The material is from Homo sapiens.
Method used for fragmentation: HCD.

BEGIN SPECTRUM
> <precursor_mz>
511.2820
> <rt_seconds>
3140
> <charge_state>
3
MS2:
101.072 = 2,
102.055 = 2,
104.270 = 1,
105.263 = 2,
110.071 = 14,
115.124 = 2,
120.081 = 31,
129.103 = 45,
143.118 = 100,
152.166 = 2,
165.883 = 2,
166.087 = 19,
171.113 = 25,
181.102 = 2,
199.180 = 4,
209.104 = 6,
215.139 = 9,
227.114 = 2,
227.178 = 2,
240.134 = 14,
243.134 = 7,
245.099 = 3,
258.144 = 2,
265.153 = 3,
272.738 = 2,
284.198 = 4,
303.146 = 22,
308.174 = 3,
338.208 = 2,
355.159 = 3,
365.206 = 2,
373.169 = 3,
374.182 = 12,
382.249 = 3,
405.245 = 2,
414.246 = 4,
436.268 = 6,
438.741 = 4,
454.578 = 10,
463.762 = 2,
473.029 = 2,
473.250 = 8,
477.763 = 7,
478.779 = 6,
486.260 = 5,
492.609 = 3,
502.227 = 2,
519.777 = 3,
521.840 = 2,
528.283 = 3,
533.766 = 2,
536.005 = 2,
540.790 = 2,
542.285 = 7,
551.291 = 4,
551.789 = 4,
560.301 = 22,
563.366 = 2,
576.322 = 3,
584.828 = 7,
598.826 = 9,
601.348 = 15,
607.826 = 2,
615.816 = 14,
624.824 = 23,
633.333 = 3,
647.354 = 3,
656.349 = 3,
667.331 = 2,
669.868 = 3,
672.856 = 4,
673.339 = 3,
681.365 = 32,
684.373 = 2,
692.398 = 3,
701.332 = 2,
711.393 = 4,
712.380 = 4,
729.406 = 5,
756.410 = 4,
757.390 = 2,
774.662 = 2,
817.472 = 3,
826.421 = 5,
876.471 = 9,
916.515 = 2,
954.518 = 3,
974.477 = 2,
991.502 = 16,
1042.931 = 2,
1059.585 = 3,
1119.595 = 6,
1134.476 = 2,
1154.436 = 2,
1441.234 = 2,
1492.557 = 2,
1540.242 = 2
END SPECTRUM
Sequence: GLLEKDFQKVAHF, secure
Chemical formula: C72H110N18O19 | Theoretical neutral mass: 1530.8195 Da | Error: +3.1 ppm | Cleavages seen: 11 of 12 | Species: Homo sapiens | Neutral mass: 1530.824 Da | Order taken from the database: G1-L2
Identified fragments:
- 101.07: Imm-Q
- 102.06: Imm-E
- 110.07: Imm-H
- 120.08: Imm-F
- 143.12: a2
- 166.09: y1
- 171.11: b2
- 199.18: LL-CO internal
- 209.10: AH internal
- 215.14: LE-CO internal
- 227.18: LL internal
- 240.13: EK-H2O internal
- 243.13: LE internal
- 258.14: EK internal
- 284.20: b3
- 303.15: y2
- 308.17: VAH internal
- 355.16: EKD-H2O internal
- 365.21: y6 2+
- 373.17: EKD internal
- 374.18: y3
- 436.27: KVAH internal
- 438.74: y7 2+
- 454.58: y11 3+
- 473.25: y4
- 486.26: LEKD internal
- 551.29: y9-H2O 2+
- 551.79: y9-NH3 2+
- 560.30: y9 2+
- 601.35: y5
- 615.82: y10-H2O 2+
- 624.82: y10 2+
- 672.86: y11-NH3 2+
- 681.37: y11 2+
- 712.38: y6-NH3
- 729.41: y6
- 876.47: y7
- 974.48: y8-NH3
- 991.50: y8
- 1059.59: b9
- 1119.60: y9